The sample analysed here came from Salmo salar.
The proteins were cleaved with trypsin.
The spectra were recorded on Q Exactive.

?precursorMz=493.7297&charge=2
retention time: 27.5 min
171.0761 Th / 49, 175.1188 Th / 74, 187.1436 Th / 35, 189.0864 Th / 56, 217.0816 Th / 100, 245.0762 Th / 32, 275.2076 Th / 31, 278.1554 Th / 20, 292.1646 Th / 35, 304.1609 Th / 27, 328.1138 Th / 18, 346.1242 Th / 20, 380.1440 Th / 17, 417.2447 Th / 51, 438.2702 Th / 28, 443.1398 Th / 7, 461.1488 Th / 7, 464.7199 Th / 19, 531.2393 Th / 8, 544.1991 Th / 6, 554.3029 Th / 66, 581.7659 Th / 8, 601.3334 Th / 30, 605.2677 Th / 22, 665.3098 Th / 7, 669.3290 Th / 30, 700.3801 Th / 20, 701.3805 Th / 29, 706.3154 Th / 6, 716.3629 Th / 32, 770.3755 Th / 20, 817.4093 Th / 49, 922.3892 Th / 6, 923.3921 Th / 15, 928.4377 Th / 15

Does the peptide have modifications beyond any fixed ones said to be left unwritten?
No modifications to list.

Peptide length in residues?
8 amino acid residues.

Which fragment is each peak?
175.1188 -> y1, 189.0864 -> a2, 217.0816 -> b2, 304.1609 -> y2, 417.2447 -> y3, 554.3029 -> y4, 669.3290 -> y5, 770.3755 -> y6

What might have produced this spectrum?
#1 DTTDHIER (0.99)

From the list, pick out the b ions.
b2.